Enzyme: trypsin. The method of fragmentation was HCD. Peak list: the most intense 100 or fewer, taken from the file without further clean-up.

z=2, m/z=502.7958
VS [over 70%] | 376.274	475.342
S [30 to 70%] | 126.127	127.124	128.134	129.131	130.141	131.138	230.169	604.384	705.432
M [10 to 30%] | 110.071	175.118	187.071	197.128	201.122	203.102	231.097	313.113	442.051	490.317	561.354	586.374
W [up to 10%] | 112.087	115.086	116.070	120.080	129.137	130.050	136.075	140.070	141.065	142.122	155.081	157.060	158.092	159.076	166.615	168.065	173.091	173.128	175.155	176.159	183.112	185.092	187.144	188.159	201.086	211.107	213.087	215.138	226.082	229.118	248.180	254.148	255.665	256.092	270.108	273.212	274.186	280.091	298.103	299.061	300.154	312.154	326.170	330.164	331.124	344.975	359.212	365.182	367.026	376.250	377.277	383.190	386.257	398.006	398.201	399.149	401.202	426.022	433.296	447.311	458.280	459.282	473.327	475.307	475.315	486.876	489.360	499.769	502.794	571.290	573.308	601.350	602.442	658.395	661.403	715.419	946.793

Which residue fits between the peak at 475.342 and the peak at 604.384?
The separation is 129.042, consistent with glutamate (E) at residue mass 129.043.

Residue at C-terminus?
K, lysine.

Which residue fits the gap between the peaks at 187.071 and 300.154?
The two peaks differ by 113.083; this matches leucine or isoleucine (L/I), residue mass 113.084.

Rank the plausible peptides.
1. ADITEVK(tmt)	0.95

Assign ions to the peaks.
126.127 [reporter], 127.124 [reporter], 128.134 [reporter], 129.131 [reporter], 129.137 [reporter], 130.141 [reporter], 131.138 [reporter], 159.076 [a2], 187.071 [b2], 187.144 [IT-CO internal], 197.128 [IT-H2O internal], 201.122 [DI-CO internal], 203.102 [TE-CO internal], 213.087 [TE-H2O internal], 215.138 [IT internal], 229.118 [DI internal], 230.169 [intact tag], 231.097 [TE internal], 300.154 [b3], 312.154 [DIT-H2O internal], 330.164 [DIT internal], 376.274 [y1], 377.277 [y1 iso1], 383.190 [b4-H2O], 401.202 [b4], 475.342 [y2], 502.794 [precursor++], 586.374 [y3-H2O], 604.384 [y3], 705.432 [y4]

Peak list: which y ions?
y1, y2, y3 and y4.

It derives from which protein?
Dynein axonemal heavy chain 7 (CHLRE_05g244250v5, A0A2K3DSC5), residues 2967 to 2973 (shared; other genes: 2).

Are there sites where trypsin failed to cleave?
There are none.